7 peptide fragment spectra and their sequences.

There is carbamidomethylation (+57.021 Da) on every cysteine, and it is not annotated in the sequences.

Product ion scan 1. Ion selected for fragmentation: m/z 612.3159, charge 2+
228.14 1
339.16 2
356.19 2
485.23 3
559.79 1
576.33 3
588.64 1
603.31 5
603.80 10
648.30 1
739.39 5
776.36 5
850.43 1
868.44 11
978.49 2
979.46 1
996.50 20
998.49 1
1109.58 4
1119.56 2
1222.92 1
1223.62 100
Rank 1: NLQEYQSK(hib)K
Assignment confidence: 90%
Peaks accounted for:
| m/z | ion |
|---|---|
| 228.14 | b2 |
| 339.16 | b3-NH3 |
| 356.19 | b3 |
| 485.23 | b4 |
| 576.33 | y4 |
| 603.31 | parent-H2O²⁺ |
| 603.80 | parent-NH3²⁺ |
| 648.30 | b5 |
| 739.39 | y5 |
| 776.36 | b6 |
| 850.43 | y6-H2O |
| 868.44 | y6 |
| 978.49 | y7-H2O |
| 979.46 | y7-NH3 |
| 996.50 | y7 |
| 1109.58 | y8 |
| 1223.62 | parent |

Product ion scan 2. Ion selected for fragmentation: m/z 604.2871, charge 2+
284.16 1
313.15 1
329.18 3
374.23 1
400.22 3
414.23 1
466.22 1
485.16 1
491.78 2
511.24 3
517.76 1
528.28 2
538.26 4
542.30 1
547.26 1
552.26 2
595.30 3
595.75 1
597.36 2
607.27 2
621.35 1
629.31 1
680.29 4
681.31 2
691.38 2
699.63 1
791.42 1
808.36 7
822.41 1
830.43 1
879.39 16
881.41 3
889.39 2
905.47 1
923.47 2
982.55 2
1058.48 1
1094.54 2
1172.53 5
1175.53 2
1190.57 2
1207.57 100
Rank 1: NK(hib)AQFEDRN
Assignment confidence: 90%
Peaks accounted for:
| m/z | ion |
|---|---|
| 329.18 | b2 |
| 400.22 | b3 |
| 414.23 | internal K(hib)AQ |
| 511.24 | b4-NH3 |
| 528.28 | b4 |
| 538.26 | b8²⁺ |
| 547.26 | y8²⁺ |
| 680.29 | y5 |
| 808.36 | y6 |
| 879.39 | y7 |
| 1058.48 | b8-NH3 |

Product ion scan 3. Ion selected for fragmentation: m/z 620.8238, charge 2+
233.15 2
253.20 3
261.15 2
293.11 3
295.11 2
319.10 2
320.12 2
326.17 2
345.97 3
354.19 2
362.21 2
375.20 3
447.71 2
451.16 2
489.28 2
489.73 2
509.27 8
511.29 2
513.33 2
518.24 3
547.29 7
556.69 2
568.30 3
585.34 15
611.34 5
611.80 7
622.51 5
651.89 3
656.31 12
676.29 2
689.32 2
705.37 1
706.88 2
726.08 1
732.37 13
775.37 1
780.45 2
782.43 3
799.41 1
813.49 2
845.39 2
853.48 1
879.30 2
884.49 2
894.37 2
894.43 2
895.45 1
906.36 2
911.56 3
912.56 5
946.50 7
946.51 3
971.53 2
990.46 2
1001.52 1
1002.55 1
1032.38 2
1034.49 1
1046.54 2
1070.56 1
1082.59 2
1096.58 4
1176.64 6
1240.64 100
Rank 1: FFK(hib)M(ox)PINNK
Assignment confidence: 90%
Peaks accounted for:
| m/z | ion |
|---|---|
| 261.15 | y2 |
| 375.20 | y3 |
| 509.27 | b3 |
| 547.29 | y8²⁺ |
| 585.34 | y5 |
| 656.31 | b4 |
| 732.37 | y6 |
| 946.50 | y7 |
| 1240.64 | parent |

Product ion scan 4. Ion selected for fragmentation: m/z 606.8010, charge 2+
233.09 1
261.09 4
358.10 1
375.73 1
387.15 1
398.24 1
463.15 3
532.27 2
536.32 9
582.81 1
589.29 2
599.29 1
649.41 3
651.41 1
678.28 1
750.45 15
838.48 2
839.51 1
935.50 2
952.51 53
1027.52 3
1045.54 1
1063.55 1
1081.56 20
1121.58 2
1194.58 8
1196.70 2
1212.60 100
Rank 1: MEDSTLK(hib)FR
Assignment confidence: 90%
Peaks accounted for:
| m/z | ion |
|---|---|
| 233.09 | a2 |
| 261.09 | b2 |
| 358.10 | b3-H2O |
| 375.73 | y5²⁺ |
| 463.15 | b4 |
| 532.27 | y8-H2O²⁺ |
| 536.32 | y3 |
| 649.41 | y4 |
| 750.45 | y5 |
| 952.51 | y7 |
| 1063.55 | y8-H2O |
| 1081.56 | y8 |
| 1212.60 | parent |

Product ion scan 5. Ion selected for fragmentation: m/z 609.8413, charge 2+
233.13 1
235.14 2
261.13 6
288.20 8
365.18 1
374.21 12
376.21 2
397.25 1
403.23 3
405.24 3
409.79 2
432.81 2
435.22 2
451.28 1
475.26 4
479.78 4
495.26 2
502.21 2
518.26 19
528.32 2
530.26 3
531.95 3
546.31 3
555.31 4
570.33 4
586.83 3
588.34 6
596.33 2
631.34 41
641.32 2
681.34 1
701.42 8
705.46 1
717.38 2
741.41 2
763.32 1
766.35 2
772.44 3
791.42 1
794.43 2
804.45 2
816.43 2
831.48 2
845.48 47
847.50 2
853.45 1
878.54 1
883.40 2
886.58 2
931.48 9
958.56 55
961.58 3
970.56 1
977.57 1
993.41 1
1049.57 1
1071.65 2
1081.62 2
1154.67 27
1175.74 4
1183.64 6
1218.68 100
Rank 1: M(ox)ILK(hib)IDDIR
Assignment confidence: 90%
Peaks accounted for:
| m/z | ion |
|---|---|
| 233.13 | a2 |
| 261.13 | b2 |
| 288.20 | y2 |
| 374.21 | b3 |
| 403.23 | y3 |
| 479.78 | y7²⁺ |
| 518.26 | y4 |
| 570.33 | b4-H2O |
| 588.34 | b4 |
| 631.34 | y5 |
| 701.42 | b5 |
| 845.48 | y6 |
| 931.48 | b7 |
| 958.56 | y7 |
| 1071.65 | y8 |
| 1218.68 | parent |

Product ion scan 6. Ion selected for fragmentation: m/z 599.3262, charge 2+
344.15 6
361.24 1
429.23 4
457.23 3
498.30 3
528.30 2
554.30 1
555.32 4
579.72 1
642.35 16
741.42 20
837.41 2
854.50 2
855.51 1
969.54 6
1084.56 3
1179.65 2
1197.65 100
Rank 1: IDDIVSGHK(hib)K
Assignment confidence: 90%
Peaks accounted for:
| m/z | ion |
|---|---|
| 344.15 | b3 |
| 361.24 | y2 |
| 429.23 | a4 |
| 457.23 | b4 |
| 498.30 | y3 |
| 555.32 | y4 |
| 642.35 | y5 |
| 741.42 | y6 |
| 837.41 | b8 |
| 854.50 | y7 |
| 969.54 | y8 |
| 1084.56 | y9 |
| 1197.65 | parent |

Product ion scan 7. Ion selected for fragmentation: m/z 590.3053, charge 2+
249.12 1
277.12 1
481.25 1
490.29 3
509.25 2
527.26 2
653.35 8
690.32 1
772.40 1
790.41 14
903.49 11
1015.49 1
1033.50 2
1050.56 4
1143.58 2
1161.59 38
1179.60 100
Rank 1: EFLHYK(hib)EK
Assignment confidence: 90%
Peaks accounted for:
| m/z | ion |
|---|---|
| 249.12 | a2 |
| 277.12 | b2 |
| 490.29 | y3 |
| 509.25 | b4-H2O |
| 527.26 | b4 |
| 653.35 | y4 |
| 690.32 | b5 |
| 772.40 | y5-H2O |
| 790.41 | y5 |
| 903.49 | y6 |
| 1015.49 | b7-H2O |
| 1033.50 | b7 |
| 1050.56 | y7 |
| 1179.60 | parent |

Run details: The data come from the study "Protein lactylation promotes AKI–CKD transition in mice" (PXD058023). The sample was sourced from Mus musculus. Digestion of the proteins employed trypsin. Acquisition instrument: timsTOF Pro. Fragment m/z values are singly charged equivalents where a charge could be assigned, and as recorded otherwise.